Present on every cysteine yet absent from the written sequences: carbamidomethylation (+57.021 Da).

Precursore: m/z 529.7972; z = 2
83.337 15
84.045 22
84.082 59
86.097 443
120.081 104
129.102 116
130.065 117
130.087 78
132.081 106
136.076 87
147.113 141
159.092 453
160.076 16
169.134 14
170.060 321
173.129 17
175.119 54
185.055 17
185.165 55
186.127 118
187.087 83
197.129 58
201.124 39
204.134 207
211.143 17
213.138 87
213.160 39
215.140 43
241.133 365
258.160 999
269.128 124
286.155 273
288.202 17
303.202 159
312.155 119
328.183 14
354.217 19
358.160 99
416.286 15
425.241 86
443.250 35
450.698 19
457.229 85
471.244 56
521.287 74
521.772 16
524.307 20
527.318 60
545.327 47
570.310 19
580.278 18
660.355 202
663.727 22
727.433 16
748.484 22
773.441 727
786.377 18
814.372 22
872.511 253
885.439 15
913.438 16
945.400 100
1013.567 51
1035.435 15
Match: WVIDT[Formyl]IVGK (90%)
Mods: formylation on T5 | Intensity explained: 65% | Order taken from the database: none
Ion assignments: imm. K-NH3 = 84.082, imm. L/I = 86.097, y1-H2O = 129.102, y1-NH3 = 130.087, y1 = 147.113, imm. W = 159.092, int VI-CO = 185.165, y2 = 204.134, int VI = 213.160, a2 = 258.160, b2 = 286.155, y3 = 303.202, int IDT[Formyl] = 358.160, y4 = 416.286, int VIDT[Formyl] = 457.229, int IDT[Formyl]I = 471.244, precursor-NH3++ = 521.287, y5-H2O = 527.318, y5 = 545.327, y6 = 660.355, y7 = 773.441, y8 = 872.511

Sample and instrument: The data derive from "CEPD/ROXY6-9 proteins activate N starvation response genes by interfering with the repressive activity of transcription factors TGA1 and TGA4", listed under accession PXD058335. The sample derives from Arabidopsis thaliana. The sample: strain: Col-0; material: root; treatment: biotin 150 µM, 1 h; extract: streptavidin pull-down of biotinylated proteins. The protease here was trypsin. What were the spectra measured on? Q Exactive HF. Fragment peaks have been charge-reduced to 1+ wherever their charge could be determined.